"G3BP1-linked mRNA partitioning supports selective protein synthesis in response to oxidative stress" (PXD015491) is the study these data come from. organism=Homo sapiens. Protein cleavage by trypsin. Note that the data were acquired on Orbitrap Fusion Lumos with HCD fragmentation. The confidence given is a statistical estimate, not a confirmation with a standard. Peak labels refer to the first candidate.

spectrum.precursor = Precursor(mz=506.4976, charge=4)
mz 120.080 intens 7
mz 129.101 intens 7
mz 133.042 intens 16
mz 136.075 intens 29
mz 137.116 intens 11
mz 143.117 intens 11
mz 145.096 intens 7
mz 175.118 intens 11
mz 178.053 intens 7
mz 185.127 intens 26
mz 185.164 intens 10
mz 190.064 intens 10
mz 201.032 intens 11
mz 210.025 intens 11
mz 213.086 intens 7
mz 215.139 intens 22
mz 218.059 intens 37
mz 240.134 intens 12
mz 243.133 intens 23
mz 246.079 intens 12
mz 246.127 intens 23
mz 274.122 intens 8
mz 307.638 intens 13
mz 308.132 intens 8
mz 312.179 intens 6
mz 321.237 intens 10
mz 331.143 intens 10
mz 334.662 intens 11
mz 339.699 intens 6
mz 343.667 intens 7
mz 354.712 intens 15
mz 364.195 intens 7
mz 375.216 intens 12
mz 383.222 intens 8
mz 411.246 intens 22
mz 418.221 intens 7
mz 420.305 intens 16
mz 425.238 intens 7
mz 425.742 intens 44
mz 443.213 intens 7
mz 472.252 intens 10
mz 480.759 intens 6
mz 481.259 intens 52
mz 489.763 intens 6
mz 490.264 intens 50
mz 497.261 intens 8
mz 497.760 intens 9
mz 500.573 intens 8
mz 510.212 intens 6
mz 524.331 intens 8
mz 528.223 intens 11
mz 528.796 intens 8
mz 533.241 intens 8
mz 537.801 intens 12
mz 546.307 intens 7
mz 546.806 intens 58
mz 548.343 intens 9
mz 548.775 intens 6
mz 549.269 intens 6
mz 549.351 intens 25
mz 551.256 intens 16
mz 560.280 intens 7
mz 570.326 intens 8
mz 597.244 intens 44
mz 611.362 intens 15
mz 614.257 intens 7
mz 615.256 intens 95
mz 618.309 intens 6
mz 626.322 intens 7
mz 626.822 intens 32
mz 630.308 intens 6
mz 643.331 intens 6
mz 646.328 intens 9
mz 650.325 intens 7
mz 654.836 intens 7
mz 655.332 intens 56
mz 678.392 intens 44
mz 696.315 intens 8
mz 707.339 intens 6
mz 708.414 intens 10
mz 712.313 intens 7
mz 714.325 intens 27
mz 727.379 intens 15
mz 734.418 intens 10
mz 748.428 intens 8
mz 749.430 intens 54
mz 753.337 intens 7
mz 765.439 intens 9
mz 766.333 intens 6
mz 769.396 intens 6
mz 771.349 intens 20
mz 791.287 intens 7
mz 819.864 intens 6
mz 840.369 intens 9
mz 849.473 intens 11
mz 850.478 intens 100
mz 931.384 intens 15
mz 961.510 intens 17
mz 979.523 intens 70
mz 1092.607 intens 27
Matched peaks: {"133.042": "C(cam) immonium", "185.127": "y1", "190.064": "int GC[Carbamidomethyl]-CO", "215.139": "int LE-CO", "218.059": "int GC[Carbamidomethyl]", "243.133": "int LE", "246.127": "int C[Carbamidomethyl]L-CO", "274.122": "int C[Carbamidomethyl]L", "308.132": "b5++", "321.237": "y2", "331.143": "int GC[Carbamidomethyl]L", "339.699": "y5++", "375.216": "y6++", "418.221": "y10+++", "420.305": "y3", "425.742": "y7++", "481.259": "y8-H2O++", "490.264": "y8++", "510.212": "b4-H2O", "528.223": "b4", "537.801": "y9-H2O++", "546.806": "y9++", "549.351": "y4", "551.256": "b5-CH4SO", "597.244": "b5-H2O", "615.256": "b5", "618.309": "y10-NH3++", "626.822": "y10++", "646.328": "y11-H2O++", "650.325": "b6-CH4SO", "655.332": "y11++", "678.392": "y5", "696.315": "b6-H2O", "714.325": "b6", "749.430": "y6", "753.337": "b7-H2O", "771.349": "b7", "850.478": "y7", "931.384": "b8", "961.510": "y8-H2O", "979.523": "y8", "1092.607": "y9"}
Peptide call: K[Label:13C(6)15N(2)]M[Oxidation]EDSVGC[Carbamidomethyl]LETAEEVK[Label:13C(6)15N(2)]R[Label:13C(6)15N(4)] (near certain, 99%)
Calculated mass: 2021.9608 Da; Intensity explained: 68%; Species: Homo sapiens; Measured neutral mass: 2021.961 Da